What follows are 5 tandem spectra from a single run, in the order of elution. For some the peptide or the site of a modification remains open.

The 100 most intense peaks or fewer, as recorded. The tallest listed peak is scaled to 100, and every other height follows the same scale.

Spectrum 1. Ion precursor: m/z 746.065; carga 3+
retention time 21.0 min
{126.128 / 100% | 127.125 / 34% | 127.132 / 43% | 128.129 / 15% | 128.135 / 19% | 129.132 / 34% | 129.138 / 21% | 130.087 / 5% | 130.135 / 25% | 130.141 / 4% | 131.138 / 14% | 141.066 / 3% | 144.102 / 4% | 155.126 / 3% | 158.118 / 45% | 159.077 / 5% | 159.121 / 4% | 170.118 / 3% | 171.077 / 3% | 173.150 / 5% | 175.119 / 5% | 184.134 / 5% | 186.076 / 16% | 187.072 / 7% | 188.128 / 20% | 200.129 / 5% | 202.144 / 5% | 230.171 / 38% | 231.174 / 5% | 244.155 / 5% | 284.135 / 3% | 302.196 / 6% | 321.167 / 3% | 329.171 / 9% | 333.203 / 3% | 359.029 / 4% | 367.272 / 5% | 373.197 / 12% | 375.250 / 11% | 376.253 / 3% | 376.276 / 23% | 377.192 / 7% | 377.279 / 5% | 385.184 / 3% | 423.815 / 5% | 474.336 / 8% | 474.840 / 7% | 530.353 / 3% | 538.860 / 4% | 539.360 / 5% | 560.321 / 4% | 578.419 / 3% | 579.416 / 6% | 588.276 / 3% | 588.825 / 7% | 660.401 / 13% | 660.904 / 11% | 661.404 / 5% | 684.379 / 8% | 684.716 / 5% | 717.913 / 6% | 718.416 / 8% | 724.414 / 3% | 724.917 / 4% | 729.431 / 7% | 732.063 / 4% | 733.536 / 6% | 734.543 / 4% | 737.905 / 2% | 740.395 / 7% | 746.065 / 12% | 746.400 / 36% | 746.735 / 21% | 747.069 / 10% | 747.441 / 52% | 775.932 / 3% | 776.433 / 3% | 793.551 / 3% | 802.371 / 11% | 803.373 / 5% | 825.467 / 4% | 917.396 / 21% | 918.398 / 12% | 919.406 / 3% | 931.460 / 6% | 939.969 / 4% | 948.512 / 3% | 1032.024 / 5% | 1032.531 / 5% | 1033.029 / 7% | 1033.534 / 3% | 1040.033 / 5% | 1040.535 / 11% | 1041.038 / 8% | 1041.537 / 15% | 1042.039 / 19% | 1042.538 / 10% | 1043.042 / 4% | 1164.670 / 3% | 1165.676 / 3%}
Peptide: GETSGRVDDNEETIK[TMT6plex]K[TMT6plex] (prob. 99%)
Monoisotopic mass: 2235.1748 Da; Measured neutral mass: 2235.173 Da
Assignments:
mz,ion
376.276,y(1)
733.536,y(2)
367.272,y(2)++
423.815,y(3)++
474.336,y(4)++
538.860,y(5)++
660.401,y(7)++
717.913,y(8)++
187.072,b(2)
588.276,b(6)
802.371,b(8)
917.396,b(9)
530.353,y(5)-NH3++
159.077,a(2)
740.395,p-NH3+++
746.065,p+++
230.171,cleaved tag
126.128,reporter
127.125,reporter
127.132,reporter
128.129,reporter
128.135,reporter
129.132,reporter
129.138,reporter
130.135,reporter
130.141,reporter
131.138,reporter
231.174,cleaved tag isotope
377.279,y(1) isotope
474.840,y(4)++ isotope
539.360,y(5)++ isotope
660.904,y(7)++ isotope
661.404,y(7)++ 2nd isotope
718.416,y(8)++ isotope
734.543,y(2) isotope
803.373,b(8) isotope
918.398,b(9) isotope
919.406,b(9) 2nd isotope

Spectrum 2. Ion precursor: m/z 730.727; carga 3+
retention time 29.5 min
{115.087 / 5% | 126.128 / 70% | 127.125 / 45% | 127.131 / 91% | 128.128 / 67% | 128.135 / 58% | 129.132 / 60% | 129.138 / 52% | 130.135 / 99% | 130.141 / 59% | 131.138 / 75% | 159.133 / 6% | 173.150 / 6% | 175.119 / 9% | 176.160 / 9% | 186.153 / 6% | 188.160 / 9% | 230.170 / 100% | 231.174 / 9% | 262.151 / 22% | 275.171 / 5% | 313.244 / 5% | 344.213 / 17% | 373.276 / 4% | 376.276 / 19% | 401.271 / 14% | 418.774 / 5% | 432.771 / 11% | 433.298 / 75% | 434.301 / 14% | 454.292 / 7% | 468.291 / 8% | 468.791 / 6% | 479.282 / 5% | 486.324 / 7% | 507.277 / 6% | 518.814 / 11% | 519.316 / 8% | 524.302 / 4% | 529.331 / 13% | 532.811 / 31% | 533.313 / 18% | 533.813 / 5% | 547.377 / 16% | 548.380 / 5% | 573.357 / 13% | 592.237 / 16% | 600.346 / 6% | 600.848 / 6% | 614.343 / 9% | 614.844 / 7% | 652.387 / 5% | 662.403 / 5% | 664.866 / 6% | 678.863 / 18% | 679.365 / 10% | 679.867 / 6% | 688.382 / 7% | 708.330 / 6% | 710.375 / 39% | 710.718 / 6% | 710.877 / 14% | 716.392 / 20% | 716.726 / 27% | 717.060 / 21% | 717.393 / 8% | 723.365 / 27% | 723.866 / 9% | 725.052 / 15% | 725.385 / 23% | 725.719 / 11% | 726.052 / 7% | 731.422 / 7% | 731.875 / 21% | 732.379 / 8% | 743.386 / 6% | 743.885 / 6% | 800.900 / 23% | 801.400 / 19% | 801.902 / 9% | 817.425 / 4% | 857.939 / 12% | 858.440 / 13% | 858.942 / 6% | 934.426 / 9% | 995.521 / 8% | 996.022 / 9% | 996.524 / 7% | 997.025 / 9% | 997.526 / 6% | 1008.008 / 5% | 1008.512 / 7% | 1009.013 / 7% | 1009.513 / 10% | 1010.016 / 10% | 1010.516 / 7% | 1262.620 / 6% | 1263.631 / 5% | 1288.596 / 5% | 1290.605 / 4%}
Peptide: [TMT6plex]-NYK[TMT6plex]AEYEEDRGK[TMT6plex] selected as M+1 (prob. 90%)
Monoisotopic mass: 2188.1733 Da; Measured neutral mass: 2189.159 Da (M+1 peak)
Assignments:
mz,ion
376.276,y(1)
433.298,y(2)
344.213,b(1)
507.277,b(2)
432.771,b(3)++
468.291,b(4)++
532.811,b(5)++
614.343,b(6)++
678.863,b(7)++
743.386,b(8)++
800.900,b(9)++
524.302,b(5)-NH3++
479.282,a(2)
230.170,cleaved tag
126.128,reporter
127.125,reporter
127.131,reporter
128.128,reporter
128.135,reporter
129.132,reporter
129.138,reporter
130.135,reporter
130.141,reporter
131.138,reporter
231.174,cleaved tag isotope
434.301,y(2) isotope
468.791,b(4)++ isotope
533.313,b(5)++ isotope
533.813,b(5)++ 2nd isotope
614.844,b(6)++ isotope
679.365,b(7)++ isotope
679.867,b(7)++ 2nd isotope
743.885,b(8)++ isotope
801.400,b(9)++ isotope
801.902,b(9)++ 2nd isotope

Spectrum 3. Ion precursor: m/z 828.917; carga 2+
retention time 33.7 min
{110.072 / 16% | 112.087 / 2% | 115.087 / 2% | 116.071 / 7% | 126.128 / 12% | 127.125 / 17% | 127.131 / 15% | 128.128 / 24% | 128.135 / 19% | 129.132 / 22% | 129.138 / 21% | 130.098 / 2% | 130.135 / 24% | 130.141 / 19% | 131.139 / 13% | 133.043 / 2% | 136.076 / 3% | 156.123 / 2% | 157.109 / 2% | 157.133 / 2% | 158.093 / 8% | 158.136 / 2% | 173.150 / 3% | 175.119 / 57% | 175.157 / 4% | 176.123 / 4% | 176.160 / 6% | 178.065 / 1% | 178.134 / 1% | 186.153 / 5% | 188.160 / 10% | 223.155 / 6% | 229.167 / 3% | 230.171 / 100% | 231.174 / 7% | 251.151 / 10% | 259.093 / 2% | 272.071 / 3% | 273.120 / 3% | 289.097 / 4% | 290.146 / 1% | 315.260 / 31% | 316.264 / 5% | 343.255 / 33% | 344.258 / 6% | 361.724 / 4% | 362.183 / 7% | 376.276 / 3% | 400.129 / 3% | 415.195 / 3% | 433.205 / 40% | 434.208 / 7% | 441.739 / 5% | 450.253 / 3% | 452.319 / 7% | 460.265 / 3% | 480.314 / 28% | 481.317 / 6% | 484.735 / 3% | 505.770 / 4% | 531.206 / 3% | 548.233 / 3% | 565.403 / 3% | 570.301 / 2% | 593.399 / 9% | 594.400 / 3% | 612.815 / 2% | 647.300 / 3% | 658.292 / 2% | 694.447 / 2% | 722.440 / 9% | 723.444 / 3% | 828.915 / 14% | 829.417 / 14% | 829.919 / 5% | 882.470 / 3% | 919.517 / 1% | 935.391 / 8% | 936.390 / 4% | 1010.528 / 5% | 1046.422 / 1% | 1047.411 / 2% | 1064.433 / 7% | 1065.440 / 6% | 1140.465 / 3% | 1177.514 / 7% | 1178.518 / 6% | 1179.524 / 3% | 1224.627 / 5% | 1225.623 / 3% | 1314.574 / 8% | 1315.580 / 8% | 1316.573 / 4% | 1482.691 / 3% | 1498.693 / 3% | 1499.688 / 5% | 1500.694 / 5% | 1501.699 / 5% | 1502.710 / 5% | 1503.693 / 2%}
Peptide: [TMT6plex]-IHLEC[Carbamidomethyl]QVDE[Methyl]DR (prob. 90%)
Monoisotopic mass: 1655.8140 Da; Measured neutral mass: 1655.819 Da
Assignments:
mz,ion
175.119,y(1)
290.146,y(2)
433.205,y(3)
548.233,y(4)
647.300,y(5)
935.391,y(7)
1064.433,y(8)
1177.514,y(9)
1314.574,y(10)
343.255,b(1)
480.314,b(2)
593.399,b(3)
722.440,b(4)
882.470,b(5)
441.739,b(5)++
1010.528,b(6)
505.770,b(6)++
1224.627,b(8)
612.815,b(8)++
157.109,y(1)-H2O
158.093,y(1)-NH3
273.120,y(2)-NH3
415.195,y(3)-H2O
531.206,y(4)-NH3
1046.422,y(8)-H2O
1047.411,y(8)-NH3
315.260,a(1)
452.319,a(2)
565.403,a(3)
694.447,a(4)
828.915,p++
223.155,internal-HL-CO
251.151,internal-HL
259.093,internal-DE[Methyl]
289.097,internal-C[Carbamidomethyl]Q
110.072,imm(H)
112.087,imm(R-NH3)
133.043,imm(C(cam))
230.171,cleaved tag
126.128,reporter
127.125,reporter
127.131,reporter
128.128,reporter
128.135,reporter
129.132,reporter
129.138,reporter
130.135,reporter
130.141,reporter
131.139,reporter
176.123,y(1) isotope
231.174,cleaved tag isotope
316.264,a(1) isotope
344.258,b(1) isotope
434.208,y(3) isotope
481.317,b(2) isotope
594.400,b(3) isotope
723.444,b(4) isotope
829.417,p++ isotope
829.919,p++ 2nd isotope
936.390,y(7) isotope
1065.440,y(8) isotope
1178.518,y(9) isotope
1179.524,y(9) 2nd isotope
1225.623,b(8) isotope
1315.580,y(10) isotope
1316.573,y(10) 2nd isotope

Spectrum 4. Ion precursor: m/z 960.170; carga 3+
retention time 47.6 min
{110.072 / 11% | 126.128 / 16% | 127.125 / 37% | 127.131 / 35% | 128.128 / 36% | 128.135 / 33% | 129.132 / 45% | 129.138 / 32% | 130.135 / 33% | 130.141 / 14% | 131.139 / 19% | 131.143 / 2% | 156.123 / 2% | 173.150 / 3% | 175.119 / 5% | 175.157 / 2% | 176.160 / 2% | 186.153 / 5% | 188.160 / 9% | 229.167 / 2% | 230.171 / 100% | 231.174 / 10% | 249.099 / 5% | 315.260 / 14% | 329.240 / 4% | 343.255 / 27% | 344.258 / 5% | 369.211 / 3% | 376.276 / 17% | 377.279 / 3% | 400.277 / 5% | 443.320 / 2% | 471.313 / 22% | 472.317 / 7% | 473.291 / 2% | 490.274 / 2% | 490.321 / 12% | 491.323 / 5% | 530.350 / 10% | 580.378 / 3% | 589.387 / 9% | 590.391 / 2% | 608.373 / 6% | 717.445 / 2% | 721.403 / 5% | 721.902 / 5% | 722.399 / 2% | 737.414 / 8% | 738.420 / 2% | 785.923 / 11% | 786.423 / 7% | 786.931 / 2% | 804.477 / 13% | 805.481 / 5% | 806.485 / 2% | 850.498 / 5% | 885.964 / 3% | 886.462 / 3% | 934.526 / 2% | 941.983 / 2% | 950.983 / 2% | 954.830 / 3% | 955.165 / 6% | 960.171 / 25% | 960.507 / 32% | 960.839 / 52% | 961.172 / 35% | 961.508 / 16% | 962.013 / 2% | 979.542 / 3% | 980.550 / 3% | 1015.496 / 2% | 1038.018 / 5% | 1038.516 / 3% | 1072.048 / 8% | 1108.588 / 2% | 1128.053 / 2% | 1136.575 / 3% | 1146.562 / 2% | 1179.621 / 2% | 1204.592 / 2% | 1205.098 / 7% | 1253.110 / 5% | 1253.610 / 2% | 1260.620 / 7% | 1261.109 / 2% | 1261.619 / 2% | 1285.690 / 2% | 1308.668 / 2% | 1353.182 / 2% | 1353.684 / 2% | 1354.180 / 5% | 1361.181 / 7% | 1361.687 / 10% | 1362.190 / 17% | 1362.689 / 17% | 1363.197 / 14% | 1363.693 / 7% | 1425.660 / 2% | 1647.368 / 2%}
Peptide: [TMT6plex]-IQHELEEAEERAD[Dehydrated]IAESQVNK[TMT6plex] (prob. 45%); else [TMT6plex]-LQHELEEAEERAD[Dehydrated]IAESQVNK[TMT6plex] (prob. 45%); else other (prob. 10%)
The I/L forms fit the peaks equally well.
Measured neutral mass: 2877.488 Da
Assignments under the best match:
mz,ion
376.276,y(1)
490.321,y(2)
589.387,y(3)
717.445,y(4)
804.477,y(5)
1285.690,y(10)
721.403,y(11)++
785.923,y(12)++
885.964,y(14)++
1204.592,y(19)++
343.255,b(1)
471.313,b(2)
608.373,b(3)
737.414,b(4)
369.211,b(4)++
850.498,b(5)
979.542,b(6)
490.274,b(6)++
1108.588,b(7)
1179.621,b(8)
1308.668,b(9)
1038.018,b(16)++
473.291,y(2)-NH3
315.260,a(1)
443.320,a(2)
580.378,a(3)
960.171,p+++
110.072,imm(H)
230.171,cleaved tag
126.128,reporter
127.125,reporter
127.131,reporter
128.128,reporter
128.135,reporter
129.132,reporter
129.138,reporter
130.135,reporter
130.141,reporter
131.139,reporter
131.143,reporter
231.174,cleaved tag isotope
344.258,b(1) isotope
377.279,y(1) isotope
472.317,b(2) isotope
491.323,y(2) isotope
590.391,y(3) isotope
721.902,y(11)++ isotope
722.399,y(11)++ 2nd isotope
738.420,b(4) isotope
786.423,y(12)++ isotope
786.931,y(12)++ 2nd isotope
805.481,y(5) isotope
806.485,y(5) 2nd isotope
886.462,y(14)++ isotope
960.507,p+++ isotope
960.839,p+++ 2nd isotope
961.172,p+++ 3rd isotope
980.550,b(6) isotope
1038.516,b(16)++ isotope

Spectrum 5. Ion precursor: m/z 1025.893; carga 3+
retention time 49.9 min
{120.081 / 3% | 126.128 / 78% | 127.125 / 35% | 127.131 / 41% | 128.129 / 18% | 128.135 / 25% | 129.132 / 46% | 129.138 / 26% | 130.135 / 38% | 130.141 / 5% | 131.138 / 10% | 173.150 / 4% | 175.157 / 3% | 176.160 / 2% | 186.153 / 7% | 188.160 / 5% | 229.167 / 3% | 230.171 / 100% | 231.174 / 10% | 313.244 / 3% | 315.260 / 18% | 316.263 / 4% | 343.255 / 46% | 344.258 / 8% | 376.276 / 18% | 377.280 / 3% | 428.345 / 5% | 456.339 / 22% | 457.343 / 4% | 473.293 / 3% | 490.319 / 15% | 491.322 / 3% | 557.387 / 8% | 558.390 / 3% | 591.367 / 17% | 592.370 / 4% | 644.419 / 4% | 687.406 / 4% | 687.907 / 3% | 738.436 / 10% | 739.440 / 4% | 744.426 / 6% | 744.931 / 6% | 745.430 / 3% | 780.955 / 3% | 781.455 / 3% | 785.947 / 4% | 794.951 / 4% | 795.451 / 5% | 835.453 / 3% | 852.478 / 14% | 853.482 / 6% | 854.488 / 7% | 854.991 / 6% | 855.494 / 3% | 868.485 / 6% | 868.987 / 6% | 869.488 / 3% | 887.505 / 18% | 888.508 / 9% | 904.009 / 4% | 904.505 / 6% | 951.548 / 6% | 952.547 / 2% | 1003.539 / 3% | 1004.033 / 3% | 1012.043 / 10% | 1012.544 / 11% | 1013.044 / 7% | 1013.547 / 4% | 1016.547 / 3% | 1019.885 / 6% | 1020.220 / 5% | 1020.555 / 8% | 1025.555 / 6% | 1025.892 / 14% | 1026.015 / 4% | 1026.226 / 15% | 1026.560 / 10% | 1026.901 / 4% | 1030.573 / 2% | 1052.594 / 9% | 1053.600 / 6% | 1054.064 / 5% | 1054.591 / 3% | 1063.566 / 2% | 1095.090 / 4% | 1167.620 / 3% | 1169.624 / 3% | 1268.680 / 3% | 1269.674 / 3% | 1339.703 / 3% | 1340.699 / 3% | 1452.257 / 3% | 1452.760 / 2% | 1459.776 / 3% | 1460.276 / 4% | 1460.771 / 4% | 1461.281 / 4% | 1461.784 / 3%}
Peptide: [TMT6plex]-LITSQDEK[TMT6plex]NTFATDTVNFTNK[TMT6plex] selected as M+1 (prob. 99%)
Monoisotopic mass: 3073.6540 Da; Measured neutral mass: 3074.657 Da (M+1 peak)
Assignments:
mz,ion
376.276,y(1)
490.319,y(2)
591.367,y(3)
738.436,y(4)
852.478,y(5)
951.548,y(6)
1052.594,y(7)
1167.620,y(8)
1268.680,y(9)
1339.703,y(10)
343.255,b(1)
456.339,b(2)
557.387,b(3)
644.419,b(4)
887.505,b(6)
1016.547,b(7)
687.406,b(8)++
744.426,b(9)++
794.951,b(10)++
868.485,b(11)++
904.009,b(12)++
1012.043,b(14)++
473.293,y(2)-NH3
835.453,y(5)-NH3
785.947,b(10)-H2O++
315.260,a(1)
428.345,a(2)
1019.885,p-NH3+++
1025.555,p+++
120.081,imm(F)
230.171,cleaved tag
126.128,reporter
127.125,reporter
127.131,reporter
128.129,reporter
128.135,reporter
129.132,reporter
129.138,reporter
130.135,reporter
130.141,reporter
131.138,reporter
231.174,cleaved tag isotope
316.263,a(1) isotope
344.258,b(1) isotope
377.280,y(1) isotope
457.343,b(2) isotope
491.322,y(2) isotope
558.390,b(3) isotope
592.370,y(3) isotope
687.907,b(8)++ isotope
739.440,y(4) isotope
744.931,b(9)++ isotope
745.430,b(9)++ 2nd isotope
795.451,b(10)++ isotope
853.482,y(5) isotope
868.987,b(11)++ isotope
869.488,b(11)++ 2nd isotope
888.508,b(6) isotope
904.505,b(12)++ isotope
952.547,y(6) isotope
1012.544,b(14)++ isotope
1013.044,b(14)++ 2nd isotope
1013.547,b(14)++ 3rd isotope
1020.220,p-NH3+++ isotope
1020.555,p-NH3+++ 2nd isotope
1025.892,p+++ isotope
1026.226,p+++ 2nd isotope
1026.560,p+++ 3rd isotope
1053.600,y(7) isotope
1269.674,y(9) isotope
1340.699,y(10) isotope

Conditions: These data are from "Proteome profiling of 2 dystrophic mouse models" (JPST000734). The sample derives from Mus musculus. Proteome profiling of tibialis anterior muscle from wild-type C57BL/6 mice and two dystrophin-deficient Duchenne muscular dystrophy models (mdx and mdx52) at three ages, with three mice per group. Each age was analysed as one TMT10 set containing all three genotypes, then fractionated by peptide isoelectric focusing. Conditions of this sample: strain: C57BL/6 background; material: tibialis anterior muscle; health: mixed: healthy and Duchenne muscular dystrophy models; time: 16 weeks of age; multiplexed genotypes: wild type, mdx, mdx52 (3 mice each); fraction: IEF fraction 50. The digesting enzyme was trypsin. Acquired on Q Exactive with HCD.